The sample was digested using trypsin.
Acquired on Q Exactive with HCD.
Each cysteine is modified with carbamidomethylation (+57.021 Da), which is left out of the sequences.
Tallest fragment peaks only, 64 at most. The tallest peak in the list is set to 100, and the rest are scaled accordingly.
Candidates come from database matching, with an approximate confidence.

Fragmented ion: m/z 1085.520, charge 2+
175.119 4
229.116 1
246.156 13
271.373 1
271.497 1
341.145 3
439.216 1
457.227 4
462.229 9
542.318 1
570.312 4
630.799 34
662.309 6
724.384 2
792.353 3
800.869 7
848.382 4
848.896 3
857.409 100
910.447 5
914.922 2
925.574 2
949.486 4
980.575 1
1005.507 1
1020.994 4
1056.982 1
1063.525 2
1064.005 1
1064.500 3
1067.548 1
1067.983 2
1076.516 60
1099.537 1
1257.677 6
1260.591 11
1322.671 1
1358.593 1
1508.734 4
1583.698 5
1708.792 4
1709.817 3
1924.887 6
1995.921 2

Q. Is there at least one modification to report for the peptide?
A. None.

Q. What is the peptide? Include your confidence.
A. EVIDLPQDAANRGEAESEAR (99%)

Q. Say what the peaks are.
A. 175.119 (y1), 229.116 (b2), 246.156 (y2), 341.145 (internal PQD), 439.216 (b4-H2O), 457.227 (b4), 462.229 (y4), 542.318 (a5), 570.312 (b5), 630.799 (y12 2+), 662.309 (y6), 792.353 (y15-NH3 2+), 800.869 (y15 2+), 848.896 (y16-NH3 2+), 857.409 (y16 2+), 910.447 (b8), 914.922 (y17 2+), 1020.994 (y19 2+), 1076.516 (precursor-H2O 2+), 1260.591 (y12), 1322.671 (b12), 1358.593 (y13-NH3), 1508.734 (b14), 1583.698 (y15-NH3), 1924.887 (b18), 1995.921 (b19)

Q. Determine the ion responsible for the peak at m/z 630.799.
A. The peak at m/z 630.799 comes from y12 2+, that is, the last 12 residues (AANRGEAESEAR), charge 2+.

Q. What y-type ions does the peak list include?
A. y1, y2, y4, y6, y12, y15, y16, y17 and y19.

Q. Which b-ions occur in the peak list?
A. b2, b4, b5, b8, b12, b14, b18 and b19.